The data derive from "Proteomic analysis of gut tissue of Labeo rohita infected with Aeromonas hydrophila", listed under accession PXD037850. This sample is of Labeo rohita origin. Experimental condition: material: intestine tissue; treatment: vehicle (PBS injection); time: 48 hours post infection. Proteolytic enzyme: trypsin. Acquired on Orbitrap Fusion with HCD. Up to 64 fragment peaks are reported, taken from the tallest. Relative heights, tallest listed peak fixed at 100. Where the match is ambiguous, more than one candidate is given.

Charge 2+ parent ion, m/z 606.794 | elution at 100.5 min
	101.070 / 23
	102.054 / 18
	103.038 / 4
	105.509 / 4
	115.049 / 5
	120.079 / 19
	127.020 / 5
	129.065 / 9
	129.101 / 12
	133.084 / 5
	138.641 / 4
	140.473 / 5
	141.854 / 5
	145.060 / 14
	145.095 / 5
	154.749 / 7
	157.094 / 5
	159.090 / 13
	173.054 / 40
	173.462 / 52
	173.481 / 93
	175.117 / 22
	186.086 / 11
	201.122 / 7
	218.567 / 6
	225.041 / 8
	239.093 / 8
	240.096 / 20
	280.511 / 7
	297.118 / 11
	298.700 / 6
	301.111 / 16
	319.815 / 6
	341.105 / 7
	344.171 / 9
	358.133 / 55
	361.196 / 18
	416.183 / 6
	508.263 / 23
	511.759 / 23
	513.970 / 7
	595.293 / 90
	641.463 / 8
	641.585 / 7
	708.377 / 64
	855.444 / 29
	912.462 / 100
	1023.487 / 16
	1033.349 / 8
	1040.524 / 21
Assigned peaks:
  101.07 immonium Q
  102.05 immonium E
  120.08 immonium F
  145.06 a1+
  159.09 immonium W
  173.05 b1+
  175.12 y1+
  186.09 QG internal
  201.12 LS internal
  301.11 b2+
  341.11 b3-NH3+
  344.17 y2-NH3+
  358.13 b3+
  361.20 y2+
  508.26 y3+
  511.76 y8-H2O++
  595.29 y4+
  708.38 y5+
  855.44 y6+
  912.46 y7+
  1023.49 y8-NH3+
  1040.52 y8+
Rank 1: (carb)-EQGFLSFWR - fairly high, 90%
Modified residues: carbamylation on the N-terminus; Monoisotopic mass: 1211.5724 Da; Cleavages seen: 8 of 8; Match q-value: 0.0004; Neutral mass: 1211.573 Da